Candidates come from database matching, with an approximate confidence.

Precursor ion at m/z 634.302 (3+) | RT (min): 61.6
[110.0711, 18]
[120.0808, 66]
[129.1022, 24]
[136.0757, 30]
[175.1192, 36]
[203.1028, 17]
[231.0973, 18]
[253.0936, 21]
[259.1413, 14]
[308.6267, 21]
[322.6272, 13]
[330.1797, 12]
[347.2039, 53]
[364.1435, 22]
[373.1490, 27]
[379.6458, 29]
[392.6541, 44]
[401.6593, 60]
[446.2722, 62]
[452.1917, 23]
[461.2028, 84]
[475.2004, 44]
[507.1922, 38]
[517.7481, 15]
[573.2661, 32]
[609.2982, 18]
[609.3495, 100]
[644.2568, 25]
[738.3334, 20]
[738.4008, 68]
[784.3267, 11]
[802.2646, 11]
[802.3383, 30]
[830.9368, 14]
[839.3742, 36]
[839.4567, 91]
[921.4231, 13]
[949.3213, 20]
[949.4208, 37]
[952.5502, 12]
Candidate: [Acetyl]-PDHDHTGFLTEYVATR
Estimated probability: 0.99
Calculated monoisotopic mass: 1899.8751 Da
Matched intensity: 39%
Measured neutral mass: 1899.884 Da
Residues the ladder does not order: P1-H5, F8-Y12, A14-T15
Fragment annotation: 110.0711 is Imm-H | 120.0808 is Imm-F | 136.0757 is Imm-Y | 175.1192 is y(1) | 203.1028 is internal TE-CO | 231.0973 is internal TE | 253.0936 is internal DH | 259.1413 is y(2)-NH3 | 322.6272 is b(5)(2+) | 330.1797 is y(3)-NH3 | 347.2039 is y(3) | 364.1435 is b(6)-H2O(2+) | 373.1490 is b(6)(2+) | 392.6541 is b(7)-H2O(2+) | 401.6593 is b(7)(2+) | 446.2722 is y(4)

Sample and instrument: Sampled organism(s): Homo sapiens. The sample: clinical group: histologically normal; time: adult; material: frontal cortex; extract: basic reversed-phase peptide fractionation; method: basic reversed-phase fractionation, LTQ Orbitrap Elite; fraction: 17. Fragmentation = HCD.